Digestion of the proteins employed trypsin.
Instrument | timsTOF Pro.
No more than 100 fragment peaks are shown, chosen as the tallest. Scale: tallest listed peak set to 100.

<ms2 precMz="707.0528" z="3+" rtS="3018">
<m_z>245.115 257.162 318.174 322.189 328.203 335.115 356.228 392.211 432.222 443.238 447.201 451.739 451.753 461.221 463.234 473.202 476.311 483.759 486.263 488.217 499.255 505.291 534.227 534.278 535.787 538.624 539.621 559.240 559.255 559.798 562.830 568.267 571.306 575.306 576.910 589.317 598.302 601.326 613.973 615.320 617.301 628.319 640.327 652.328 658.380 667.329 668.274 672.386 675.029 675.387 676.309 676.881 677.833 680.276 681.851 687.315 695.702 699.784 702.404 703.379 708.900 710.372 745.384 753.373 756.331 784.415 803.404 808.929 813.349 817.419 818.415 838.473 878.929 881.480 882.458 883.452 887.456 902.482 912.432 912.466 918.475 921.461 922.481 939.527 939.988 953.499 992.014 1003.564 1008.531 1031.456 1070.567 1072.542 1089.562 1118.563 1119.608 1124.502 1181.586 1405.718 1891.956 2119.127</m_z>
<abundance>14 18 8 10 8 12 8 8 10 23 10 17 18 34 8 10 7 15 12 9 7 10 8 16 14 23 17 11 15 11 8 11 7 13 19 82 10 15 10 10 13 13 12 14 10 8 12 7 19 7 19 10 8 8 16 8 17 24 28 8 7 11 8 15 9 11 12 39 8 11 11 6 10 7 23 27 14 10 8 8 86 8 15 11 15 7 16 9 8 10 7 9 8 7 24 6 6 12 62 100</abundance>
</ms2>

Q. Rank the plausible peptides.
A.
1. VKQFPNSTVSITDIKPC(+57.02)GK: 90%

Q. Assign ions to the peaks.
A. 356.23: b3, 392.21: b7-H2O²⁺, 451.74: b8²⁺, 461.22: y4, 486.26: b4-NH3, 499.26: int(PNSTV), 535.79: b10-H2O²⁺, 559.80: y10²⁺, 589.32: y5, 601.33: b11²⁺, 702.40: y6, 703.38: y13²⁺, 808.93: y15²⁺, 817.42: y7, 818.42: y7 M+1, 882.46: y16²⁺, 902.48: b8, 918.48: y8, 1070.57: b10-H2O, 1405.72: y13, 1891.96: y17, 2119.13: precursor

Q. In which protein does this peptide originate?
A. Lipid/polyisoprenoid-binding YceI-like domain-containing protein (SAMN05444388_101125, A0A1M5FVG6), residues 98 to 116.